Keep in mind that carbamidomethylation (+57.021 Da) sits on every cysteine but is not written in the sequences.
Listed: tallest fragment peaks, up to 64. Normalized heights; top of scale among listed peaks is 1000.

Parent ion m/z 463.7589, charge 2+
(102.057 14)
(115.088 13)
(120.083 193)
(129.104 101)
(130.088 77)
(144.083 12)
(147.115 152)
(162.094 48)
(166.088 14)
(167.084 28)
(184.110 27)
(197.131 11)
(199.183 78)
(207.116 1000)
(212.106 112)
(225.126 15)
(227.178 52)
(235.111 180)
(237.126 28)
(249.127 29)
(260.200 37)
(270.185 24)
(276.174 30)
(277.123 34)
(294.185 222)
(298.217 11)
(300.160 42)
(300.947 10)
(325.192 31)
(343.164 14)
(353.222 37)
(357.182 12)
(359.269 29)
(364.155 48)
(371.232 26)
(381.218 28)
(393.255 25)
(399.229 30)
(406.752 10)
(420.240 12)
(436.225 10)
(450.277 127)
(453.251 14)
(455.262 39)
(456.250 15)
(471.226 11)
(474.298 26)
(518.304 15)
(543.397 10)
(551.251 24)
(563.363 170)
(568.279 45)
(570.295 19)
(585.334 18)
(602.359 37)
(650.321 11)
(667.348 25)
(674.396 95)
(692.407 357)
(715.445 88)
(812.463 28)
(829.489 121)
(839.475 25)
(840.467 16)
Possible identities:
1. SFELGVFK (prob. 0.99)
Mods: none | Intensity explained: 70% | Backbone bonds with an ion: 7 of 7 | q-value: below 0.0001 | Observed mass: 925.503 Da | Order not fixed by the main ion series: none
Ions assigned:
147.115 → y1 +K
294.185 → y2 +F
393.255 → y3 +V
450.277 → y4 +G
563.363 → y5 +L
692.407 → y6 +E
839.475 → y7 +F
420.240 → y7^2
235.111 → b2 +SF
364.155 → b3 +E
129.104 → y1-H2O
130.088 → y1-NH3
276.174 → y2-H2O
674.396 → y6-H2O
207.116 → a2
249.127 → FE-CO internal
270.185 → LGV internal
277.123 → FE internal
300.160 → ELG internal
399.229 → ELGV internal
102.057 → immonium E
120.083 → immonium F

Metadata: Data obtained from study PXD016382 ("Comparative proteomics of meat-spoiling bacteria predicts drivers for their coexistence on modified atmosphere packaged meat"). Sample details: material: bacterial cells; medium: meat simulation medium; time: exponential growth phase. Enzymatic digestion was performed using trypsin. Note that the data were acquired on Q Exactive HF-X with HCD fragmentation.